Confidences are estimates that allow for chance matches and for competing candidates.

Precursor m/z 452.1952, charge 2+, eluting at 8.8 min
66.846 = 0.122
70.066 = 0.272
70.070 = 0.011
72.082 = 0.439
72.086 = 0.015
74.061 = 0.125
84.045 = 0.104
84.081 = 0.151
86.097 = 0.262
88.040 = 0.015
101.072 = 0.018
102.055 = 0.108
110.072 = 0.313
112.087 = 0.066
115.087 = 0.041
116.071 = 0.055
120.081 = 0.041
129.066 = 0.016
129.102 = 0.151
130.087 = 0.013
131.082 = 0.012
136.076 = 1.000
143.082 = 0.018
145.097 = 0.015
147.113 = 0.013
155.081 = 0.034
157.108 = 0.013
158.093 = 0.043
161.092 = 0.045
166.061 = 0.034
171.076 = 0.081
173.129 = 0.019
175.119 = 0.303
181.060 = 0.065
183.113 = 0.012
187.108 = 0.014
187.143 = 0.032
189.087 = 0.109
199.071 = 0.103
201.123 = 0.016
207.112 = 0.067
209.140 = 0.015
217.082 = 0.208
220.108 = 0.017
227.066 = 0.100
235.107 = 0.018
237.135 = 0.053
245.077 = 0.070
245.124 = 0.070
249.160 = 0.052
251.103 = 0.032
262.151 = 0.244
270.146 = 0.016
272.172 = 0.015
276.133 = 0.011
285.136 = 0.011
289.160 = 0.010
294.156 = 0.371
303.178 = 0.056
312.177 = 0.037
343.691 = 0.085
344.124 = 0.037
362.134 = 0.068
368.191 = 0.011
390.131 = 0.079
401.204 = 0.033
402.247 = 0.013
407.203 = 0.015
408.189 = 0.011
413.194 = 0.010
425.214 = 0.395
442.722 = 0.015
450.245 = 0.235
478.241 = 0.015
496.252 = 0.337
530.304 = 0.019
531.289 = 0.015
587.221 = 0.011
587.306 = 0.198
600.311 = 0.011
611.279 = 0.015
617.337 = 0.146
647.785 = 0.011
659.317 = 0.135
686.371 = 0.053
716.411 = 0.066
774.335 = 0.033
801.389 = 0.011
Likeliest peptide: EDYAYSR [99%]
Mods: none
Chemical formula: C39H54N10O15
Monoisotopic mass: 902.3770 Da
Precursor mass error: -1.3 ppm
Share of listed intensity explained: 44%
Protein: Patatin-like phospholipase family protein (MXAN_3780, Q1D5W1)
Protein's organism: Myxococcus xanthus
Stretches of unproven order: none
Explained peaks: y1 175.12; y2 262.15; y3 425.21; y4 496.25; y5 659.32; y6 774.34; b2 245.08; y1-H2O 157.11; y1-NH3 158.09; y2-NH3 245.12; y3-H2O 407.20; y3-NH3 408.19; y4-H2O 478.24; b2-H2O 227.07; b3-H2O 390.13; a1 102.06; a2 217.08; int. YA-CO 207.11; int. YA 235.11; int. YS 251.10; E-H2O immonium 84.05; D immonium 88.04; R-NH3 immonium 112.09; Y immonium 136.08

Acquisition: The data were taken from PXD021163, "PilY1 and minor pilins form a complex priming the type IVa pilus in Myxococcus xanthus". The sample analysed here came from Myxococcus xanthus DK 1622. Experimental condition: strain: DK1622 derivative. Proteins were cut into peptides with trypsin. Instrument used: Q Exactive.